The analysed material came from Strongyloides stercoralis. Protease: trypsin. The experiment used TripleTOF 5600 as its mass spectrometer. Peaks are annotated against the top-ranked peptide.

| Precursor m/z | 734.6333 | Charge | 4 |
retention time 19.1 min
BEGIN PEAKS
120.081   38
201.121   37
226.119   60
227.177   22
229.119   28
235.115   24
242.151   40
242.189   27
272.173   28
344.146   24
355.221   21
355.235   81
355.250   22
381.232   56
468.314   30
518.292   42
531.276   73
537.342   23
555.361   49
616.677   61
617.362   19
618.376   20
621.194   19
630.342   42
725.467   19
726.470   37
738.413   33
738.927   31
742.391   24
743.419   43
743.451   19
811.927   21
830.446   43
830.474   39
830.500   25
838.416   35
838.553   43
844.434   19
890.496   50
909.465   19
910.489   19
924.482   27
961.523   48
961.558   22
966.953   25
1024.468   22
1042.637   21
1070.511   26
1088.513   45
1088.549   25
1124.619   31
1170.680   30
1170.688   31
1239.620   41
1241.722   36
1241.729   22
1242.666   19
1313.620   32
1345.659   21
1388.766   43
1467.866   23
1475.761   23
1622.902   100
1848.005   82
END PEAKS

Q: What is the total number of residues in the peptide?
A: A total of 27 residues.

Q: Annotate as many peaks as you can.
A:
120.08 → imm(F)
227.18 → b_2+
242.15 → int GAL
355.24 → b_3+
381.23 → y_3+
468.31 → b_4+
537.34 → b_5-H2O+
555.36 → b_5+
616.68 → y_17+++
738.41 → y_14++
830.47 → y_7+
844.43 → b_8+
924.48 → y_17++
1042.64 → y_9+
1070.51 → b_10-H2O+
1088.51 → b_10+
1170.68 → y_11+
1241.72 → y_12+
1313.62 → b_12+
1388.77 → y_13+
1622.90 → y_15+
1848.01 → y_17+

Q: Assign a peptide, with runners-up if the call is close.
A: IIQISSSDDEPQFSFAGALVHQLAPHK
Estimated confidence: very high, 99%

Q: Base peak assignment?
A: Assignment for m/z 1622.902: y_15+, i.e. the last 15 residues (FSFAGALVHQLAPHK), charge 1+.

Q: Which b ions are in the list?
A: b2, b3, b4, b5, b8, b10 and b12.

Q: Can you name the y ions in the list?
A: y3, y7, y9, y11, y12, y13, y14, y15 and y17.